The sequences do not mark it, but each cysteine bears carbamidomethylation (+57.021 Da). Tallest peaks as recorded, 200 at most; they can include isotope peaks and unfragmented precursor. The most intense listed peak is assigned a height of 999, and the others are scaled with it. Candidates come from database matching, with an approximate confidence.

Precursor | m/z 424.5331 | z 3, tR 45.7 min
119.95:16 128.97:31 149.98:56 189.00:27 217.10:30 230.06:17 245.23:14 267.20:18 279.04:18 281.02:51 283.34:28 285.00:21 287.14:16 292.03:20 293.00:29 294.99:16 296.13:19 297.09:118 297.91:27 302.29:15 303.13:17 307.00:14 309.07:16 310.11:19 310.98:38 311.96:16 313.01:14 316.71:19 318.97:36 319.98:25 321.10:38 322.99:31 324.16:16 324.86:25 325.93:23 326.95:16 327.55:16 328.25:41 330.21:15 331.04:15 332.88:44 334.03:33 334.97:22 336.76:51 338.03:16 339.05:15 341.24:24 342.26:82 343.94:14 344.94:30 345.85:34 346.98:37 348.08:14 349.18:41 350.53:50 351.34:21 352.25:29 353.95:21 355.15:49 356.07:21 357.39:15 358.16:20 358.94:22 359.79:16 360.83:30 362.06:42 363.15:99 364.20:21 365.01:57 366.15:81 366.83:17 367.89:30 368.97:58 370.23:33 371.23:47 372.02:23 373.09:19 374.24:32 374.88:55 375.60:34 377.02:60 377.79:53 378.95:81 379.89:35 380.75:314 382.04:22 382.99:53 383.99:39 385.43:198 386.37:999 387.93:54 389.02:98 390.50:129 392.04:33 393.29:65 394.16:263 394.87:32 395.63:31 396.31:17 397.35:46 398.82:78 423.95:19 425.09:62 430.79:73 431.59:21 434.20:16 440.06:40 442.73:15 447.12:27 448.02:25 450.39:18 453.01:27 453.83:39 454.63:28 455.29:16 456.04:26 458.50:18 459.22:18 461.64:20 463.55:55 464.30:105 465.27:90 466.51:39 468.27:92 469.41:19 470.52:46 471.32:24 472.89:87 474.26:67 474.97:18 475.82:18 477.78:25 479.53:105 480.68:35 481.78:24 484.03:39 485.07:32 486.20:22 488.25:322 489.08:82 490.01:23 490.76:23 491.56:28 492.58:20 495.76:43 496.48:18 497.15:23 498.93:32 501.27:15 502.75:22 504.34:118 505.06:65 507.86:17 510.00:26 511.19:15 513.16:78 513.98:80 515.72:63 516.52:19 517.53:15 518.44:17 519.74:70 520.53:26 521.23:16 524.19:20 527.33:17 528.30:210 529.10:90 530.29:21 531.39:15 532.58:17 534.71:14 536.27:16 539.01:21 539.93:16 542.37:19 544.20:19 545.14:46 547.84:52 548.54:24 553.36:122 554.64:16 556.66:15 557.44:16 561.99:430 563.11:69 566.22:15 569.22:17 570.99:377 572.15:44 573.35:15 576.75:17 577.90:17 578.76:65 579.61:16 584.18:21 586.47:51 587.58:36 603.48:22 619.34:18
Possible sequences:
1. DTKINHEHFM	0.99
PTMs: none
Theoretical neutral mass: 1270.5765 Da
Precursor mass error: +0.8 ppm
Bonds covered: 5 of 9
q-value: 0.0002
Residues whose order the peaks leave open: I4-H8
Annotation:
| m/z | ion |
|---|---|
| 297.09 | y2 |
| 464.30 | y7++ |
| 528.30 | y8++ |
| 386.37 | y9+++ |
| 217.10 | b2 |
| 488.25 | b8++ |
| 561.99 | b9++ |

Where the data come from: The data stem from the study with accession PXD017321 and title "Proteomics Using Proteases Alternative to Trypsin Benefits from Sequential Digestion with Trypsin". Source organism: Schizosaccharomyces pombe OY26. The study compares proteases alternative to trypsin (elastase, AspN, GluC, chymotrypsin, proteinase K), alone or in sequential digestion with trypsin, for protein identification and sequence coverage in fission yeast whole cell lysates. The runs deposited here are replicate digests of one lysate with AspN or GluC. The sample: strain: oy26; material: whole cell lysate; extract: in-gel digest with AspN. Proteins were cut into peptides with Asp-N. MS2 spectra: CID, acquired on LTQ Orbitrap Elite. Fragment m/z values are accurate only to about 0.5.